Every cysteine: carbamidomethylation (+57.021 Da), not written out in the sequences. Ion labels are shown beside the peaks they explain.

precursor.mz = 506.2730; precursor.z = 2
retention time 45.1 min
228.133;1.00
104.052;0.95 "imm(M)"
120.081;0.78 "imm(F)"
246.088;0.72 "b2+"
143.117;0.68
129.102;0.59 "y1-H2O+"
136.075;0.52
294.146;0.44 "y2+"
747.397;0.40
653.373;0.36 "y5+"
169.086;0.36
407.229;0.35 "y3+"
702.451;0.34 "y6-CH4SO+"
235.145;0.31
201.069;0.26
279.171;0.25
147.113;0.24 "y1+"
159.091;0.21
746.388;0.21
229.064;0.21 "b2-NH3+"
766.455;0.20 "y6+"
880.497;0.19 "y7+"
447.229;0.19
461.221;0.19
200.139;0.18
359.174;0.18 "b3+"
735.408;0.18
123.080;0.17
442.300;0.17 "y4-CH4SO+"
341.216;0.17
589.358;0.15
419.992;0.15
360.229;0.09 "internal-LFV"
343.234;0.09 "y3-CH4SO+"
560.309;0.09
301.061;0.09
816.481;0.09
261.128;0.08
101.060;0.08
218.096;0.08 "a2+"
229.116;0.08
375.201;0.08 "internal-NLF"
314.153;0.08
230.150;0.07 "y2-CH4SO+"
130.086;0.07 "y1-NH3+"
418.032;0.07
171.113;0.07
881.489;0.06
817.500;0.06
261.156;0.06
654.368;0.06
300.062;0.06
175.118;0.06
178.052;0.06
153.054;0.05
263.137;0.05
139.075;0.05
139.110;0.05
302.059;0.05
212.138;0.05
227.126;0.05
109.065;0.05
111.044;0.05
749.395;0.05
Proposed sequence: MNLFVLM[Oxidation]K
Estimated probability: 99%
Modified residues: oxidation on M7 | Elemental formula: C46H78N10O11S2 | Calculated mass: 1010.5293 Da | Mass error: +2.1 ppm | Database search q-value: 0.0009 | Protein's organism: Bacillus subtilis

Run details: In terms of species, the sample is from Bacillus subtilis. Sample conditions: strain: NCIB3610. The proteins were cleaved with trypsin. Recorded on Q Exactive.